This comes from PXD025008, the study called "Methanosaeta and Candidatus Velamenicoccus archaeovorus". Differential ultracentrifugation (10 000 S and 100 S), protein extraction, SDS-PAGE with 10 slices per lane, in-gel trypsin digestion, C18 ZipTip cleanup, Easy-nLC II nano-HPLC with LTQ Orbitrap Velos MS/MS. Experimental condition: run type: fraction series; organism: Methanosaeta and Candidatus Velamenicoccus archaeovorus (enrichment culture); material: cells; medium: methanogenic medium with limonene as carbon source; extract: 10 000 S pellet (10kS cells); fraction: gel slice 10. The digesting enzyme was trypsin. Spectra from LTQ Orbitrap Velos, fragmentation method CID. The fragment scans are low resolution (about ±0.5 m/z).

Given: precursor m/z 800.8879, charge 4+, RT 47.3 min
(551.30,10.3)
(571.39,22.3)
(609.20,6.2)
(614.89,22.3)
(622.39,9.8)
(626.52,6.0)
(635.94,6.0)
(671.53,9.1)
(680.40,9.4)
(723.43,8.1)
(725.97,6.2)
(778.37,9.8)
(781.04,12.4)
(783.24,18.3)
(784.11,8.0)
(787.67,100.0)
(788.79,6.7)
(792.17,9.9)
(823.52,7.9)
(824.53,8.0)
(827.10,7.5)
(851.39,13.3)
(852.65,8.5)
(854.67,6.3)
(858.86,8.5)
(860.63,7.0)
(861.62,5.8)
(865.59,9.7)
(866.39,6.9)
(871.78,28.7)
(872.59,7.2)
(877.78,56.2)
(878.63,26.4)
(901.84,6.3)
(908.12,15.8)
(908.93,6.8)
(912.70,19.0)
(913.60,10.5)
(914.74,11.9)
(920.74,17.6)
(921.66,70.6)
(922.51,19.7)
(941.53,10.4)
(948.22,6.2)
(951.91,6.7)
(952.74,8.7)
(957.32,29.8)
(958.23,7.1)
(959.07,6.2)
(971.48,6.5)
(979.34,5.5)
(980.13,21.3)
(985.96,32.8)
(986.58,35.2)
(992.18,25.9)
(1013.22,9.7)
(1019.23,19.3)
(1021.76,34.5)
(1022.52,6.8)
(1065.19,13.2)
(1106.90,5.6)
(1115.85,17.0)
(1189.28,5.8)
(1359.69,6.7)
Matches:
1. VQTLEGPVM(+15.99)TSEAPVSFEKESSGATAATMTK	secure, 99%
Modified residues: oxidation on M9
Elemental formula: C135H222N34O51S2
Monoisotopic mass: 3199.5265 Da
Precursor error: -1.2 ppm
Stretches of unproven order: V1-Q2, T3-E5, G6-V8, P14-V15, S16-S22, G23-A24, A27-K31
Fragment annotation: y18^2 = 921.66, y26^3 = 877.78, y20^2 = 1021.76, y29-H2O^3 = 985.96, y19^2 = 957.32, y29^3 = 992.18, b5 = 571.39, y18^3 = 614.89, y22^2 = 1115.85, y9 = 851.39, y21^2 = 1065.19, y5 = 551.30, y6 = 622.39, b15^2 = 778.37, y7 = 723.43, b8 = 824.53, y16^2 = 823.52, b13 = 1359.69, b9 = 971.48, y23^2 = 1189.28